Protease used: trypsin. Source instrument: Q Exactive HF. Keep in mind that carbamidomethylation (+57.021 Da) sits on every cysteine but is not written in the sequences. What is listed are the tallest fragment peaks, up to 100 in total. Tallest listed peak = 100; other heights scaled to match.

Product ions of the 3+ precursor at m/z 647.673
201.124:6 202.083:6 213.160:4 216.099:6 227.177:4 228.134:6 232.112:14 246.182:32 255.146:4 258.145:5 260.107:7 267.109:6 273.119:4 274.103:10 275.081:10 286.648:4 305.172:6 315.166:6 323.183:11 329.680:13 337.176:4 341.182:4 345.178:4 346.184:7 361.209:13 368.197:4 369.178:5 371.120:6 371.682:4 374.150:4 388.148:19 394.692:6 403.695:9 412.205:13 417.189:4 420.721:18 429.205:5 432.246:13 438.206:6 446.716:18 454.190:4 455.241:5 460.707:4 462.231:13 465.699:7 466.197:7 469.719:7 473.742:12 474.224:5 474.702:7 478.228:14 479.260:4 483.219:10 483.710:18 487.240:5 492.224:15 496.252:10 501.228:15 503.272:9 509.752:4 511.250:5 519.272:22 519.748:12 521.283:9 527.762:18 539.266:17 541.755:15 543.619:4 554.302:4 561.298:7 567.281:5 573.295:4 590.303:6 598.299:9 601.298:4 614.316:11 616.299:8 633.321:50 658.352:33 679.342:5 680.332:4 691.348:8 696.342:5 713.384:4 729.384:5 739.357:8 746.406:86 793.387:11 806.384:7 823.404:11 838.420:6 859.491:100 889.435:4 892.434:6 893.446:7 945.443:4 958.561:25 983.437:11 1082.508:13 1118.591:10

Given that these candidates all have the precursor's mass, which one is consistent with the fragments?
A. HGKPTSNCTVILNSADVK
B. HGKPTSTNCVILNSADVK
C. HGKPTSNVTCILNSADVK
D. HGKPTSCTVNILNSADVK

It's B: HGKPTSTNCVILNSADVK.

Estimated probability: 90%
Fragment ions:
246.18,y2+
361.21,y3+
432.25,y4+
633.32,y6+
746.41,y7+
859.49,y8+
958.56,y9+
1118.59,y10+
323.18,b3+
521.28,b5+
823.40,b8+
412.21,b8++
983.44,b9+
492.22,b9++
1082.51,b10+
541.76,b10++
598.30,b11++
616.30,y6-NH3+
729.38,y7-NH3+
305.17,b3-H2O+
503.27,b5-H2O+
590.30,b6-H2O+
691.35,b7-H2O+
346.18,b7-H2O++
806.38,b8-NH3+
403.70,b8-NH3++
483.22,b9-H2O++
483.71,b9-NH3++
889.44,b17-NH3++
202.08,NS internal
213.16,VI internal
216.10,TN internal
227.18,IL internal
228.13,LN internal
232.11,CV-CO internal
260.11,CV internal
273.12,NSA internal
274.10,SAD internal
275.08,NC internal
315.17,LNS internal
374.15,NCV internal
388.15,NSAD internal
501.23,PTSTN internal